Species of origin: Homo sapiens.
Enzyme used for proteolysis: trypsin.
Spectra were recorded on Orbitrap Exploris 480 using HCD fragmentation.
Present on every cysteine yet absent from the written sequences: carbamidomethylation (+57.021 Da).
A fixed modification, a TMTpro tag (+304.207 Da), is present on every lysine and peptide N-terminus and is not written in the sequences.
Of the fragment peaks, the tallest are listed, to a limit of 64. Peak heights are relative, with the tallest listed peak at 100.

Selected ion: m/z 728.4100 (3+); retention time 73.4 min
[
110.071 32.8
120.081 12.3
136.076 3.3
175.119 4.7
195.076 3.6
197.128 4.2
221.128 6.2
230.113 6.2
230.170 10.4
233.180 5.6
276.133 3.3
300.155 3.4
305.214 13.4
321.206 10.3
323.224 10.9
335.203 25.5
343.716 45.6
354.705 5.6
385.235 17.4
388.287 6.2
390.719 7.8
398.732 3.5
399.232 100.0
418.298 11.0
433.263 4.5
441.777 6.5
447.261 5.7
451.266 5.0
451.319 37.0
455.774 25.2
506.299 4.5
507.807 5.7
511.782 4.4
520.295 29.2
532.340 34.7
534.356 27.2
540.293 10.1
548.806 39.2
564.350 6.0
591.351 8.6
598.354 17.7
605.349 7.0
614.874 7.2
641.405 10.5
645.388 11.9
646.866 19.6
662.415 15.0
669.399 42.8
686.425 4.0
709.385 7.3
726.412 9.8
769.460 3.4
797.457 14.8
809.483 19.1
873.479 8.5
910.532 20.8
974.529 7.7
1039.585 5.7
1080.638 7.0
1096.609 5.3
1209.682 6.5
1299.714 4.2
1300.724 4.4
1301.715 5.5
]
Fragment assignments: 451.319 y1, 598.354 y2, 726.412 y3, 873.479 y4, 974.529 y5, 418.298 b1, 532.340 b2, 669.399 b3, 335.203 b3^2, 797.457 b4, 399.232 b4^2, 455.774 b5^2, 1039.585 b6, 520.295 b6^2, 1096.609 b7, 548.806 b7^2, 1209.682 b8, 605.349 b8^2, 534.356 y2-CH4SO, 662.415 y3-CH4SO, 709.385 y3-NH3, 809.483 y4-CH4SO, 910.532 y5-CH4SO, 1080.638 y7-CH4SO, 390.719 b4-NH3^2, 447.261 b5-NH3^2, 511.782 b6-NH3^2, 540.293 b7-NH3^2, 646.866 b9-H2O^2, 641.405 a3, 769.460 a4, 276.133 internal-FQ, 300.155 internal-LEG, 110.071 immonium H, 120.081 immonium F, 305.214 tag ion
Leading candidate: LNHQLEGLTFQM(ox)K
Est. probability: 99%
Monoisotopic mass: 2182.2066 Da | Intensity explained: 75% | Bonds covered: 12 of 12 | Source protein: Apolipoprotein A-IV (APOA4, P06727) | Location: 234-246 | Precursor neutral mass: 2182.208 Da